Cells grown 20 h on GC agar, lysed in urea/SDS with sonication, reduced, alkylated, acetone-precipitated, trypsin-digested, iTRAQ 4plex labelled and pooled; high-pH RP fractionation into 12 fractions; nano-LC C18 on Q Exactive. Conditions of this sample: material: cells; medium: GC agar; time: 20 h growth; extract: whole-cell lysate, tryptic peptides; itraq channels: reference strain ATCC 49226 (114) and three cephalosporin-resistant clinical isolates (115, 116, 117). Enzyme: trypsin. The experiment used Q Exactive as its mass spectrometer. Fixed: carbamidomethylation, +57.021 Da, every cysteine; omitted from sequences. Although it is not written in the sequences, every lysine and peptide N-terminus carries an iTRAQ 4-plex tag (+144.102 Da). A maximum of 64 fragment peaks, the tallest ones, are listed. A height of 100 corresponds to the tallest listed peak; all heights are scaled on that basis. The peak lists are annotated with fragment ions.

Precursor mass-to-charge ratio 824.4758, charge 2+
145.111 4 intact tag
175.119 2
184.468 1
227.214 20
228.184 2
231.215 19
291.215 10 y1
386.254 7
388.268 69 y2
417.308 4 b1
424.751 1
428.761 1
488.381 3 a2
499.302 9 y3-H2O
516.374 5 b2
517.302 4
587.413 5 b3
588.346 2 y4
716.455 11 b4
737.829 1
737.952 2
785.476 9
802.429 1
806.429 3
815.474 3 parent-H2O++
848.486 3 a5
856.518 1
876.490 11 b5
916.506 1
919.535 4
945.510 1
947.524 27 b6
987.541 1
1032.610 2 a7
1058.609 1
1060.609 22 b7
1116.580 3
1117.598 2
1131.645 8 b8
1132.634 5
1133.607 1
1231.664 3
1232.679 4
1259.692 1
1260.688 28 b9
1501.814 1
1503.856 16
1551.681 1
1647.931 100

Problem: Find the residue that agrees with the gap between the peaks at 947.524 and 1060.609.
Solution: The gap is 113.085, which matches leucine or isoleucine (L/I), residue mass 113.084.

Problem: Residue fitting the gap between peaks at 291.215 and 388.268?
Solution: Difference 97.053, in line with proline (P) (residue mass 97.053).

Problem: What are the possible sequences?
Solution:
  KVAECALAEPK | 99%

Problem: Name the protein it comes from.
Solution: DNA-binding transcriptional regulator (yebK, A0A1D3F3K7), residues 18 to 28; it is shared, with other genes numbering 1.

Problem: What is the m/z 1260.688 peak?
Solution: m/z 1260.688 is labelled b9, which refers to the first 9 residues (KVAECALAE), charge 1+.

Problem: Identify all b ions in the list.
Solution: b1, b2, b3, b4, b5, b6, b7, b8 and b9.

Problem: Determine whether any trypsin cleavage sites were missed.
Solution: 1 left uncut: after K1.